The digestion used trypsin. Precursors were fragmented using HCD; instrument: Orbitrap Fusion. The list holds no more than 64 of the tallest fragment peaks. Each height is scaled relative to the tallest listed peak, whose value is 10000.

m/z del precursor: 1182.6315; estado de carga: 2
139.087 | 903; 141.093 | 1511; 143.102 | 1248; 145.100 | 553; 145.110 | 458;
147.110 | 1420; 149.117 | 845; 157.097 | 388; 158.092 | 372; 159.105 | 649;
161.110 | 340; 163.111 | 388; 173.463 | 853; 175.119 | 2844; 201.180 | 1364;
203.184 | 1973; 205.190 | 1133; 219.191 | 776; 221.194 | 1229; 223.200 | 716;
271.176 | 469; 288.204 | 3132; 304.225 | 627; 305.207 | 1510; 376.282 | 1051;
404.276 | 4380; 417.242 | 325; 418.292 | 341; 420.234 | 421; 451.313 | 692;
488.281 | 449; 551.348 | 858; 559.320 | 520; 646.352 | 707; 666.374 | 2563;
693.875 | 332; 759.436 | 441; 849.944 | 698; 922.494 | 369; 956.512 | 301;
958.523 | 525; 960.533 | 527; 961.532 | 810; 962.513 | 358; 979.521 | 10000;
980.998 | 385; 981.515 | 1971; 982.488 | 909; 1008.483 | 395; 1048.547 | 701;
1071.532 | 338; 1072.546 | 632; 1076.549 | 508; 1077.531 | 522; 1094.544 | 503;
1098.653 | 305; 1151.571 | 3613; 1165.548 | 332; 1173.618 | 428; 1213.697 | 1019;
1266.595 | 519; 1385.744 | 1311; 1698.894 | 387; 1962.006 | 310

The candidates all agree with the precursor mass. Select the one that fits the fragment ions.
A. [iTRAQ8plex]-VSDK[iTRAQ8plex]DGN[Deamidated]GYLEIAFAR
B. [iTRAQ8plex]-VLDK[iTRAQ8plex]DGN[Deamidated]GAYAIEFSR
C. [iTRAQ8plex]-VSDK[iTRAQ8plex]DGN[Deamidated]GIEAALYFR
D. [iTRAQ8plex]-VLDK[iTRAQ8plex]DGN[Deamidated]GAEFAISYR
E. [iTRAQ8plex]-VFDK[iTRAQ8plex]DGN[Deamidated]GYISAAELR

It's E: [iTRAQ8plex]-VFDK[iTRAQ8plex]DGN[Deamidated]GYISAAELR. Per candidate, the matched b and y ions number 3 for A, 3 for B, 3 for C, 3 for D and 20 for E.

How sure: 99%
Marked peaks:
175.12  y1
288.20  y2
417.24  y3
488.28  y4
559.32  y5
646.35  y6
759.44  y7
922.49  y8
979.52  y9
1094.54  y10
1151.57  y11
1266.60  y12
1698.89  y13
849.94  y13^2
981.00  y15^2
404.28  b1
551.35  b2
666.37  b3
1213.70  b5
1385.74  b7
158.09  y1-NH3
271.18  y2-NH3
1076.55  y10-H2O
1077.53  y10-NH3
376.28  a1
1173.62  precursor-H2O^2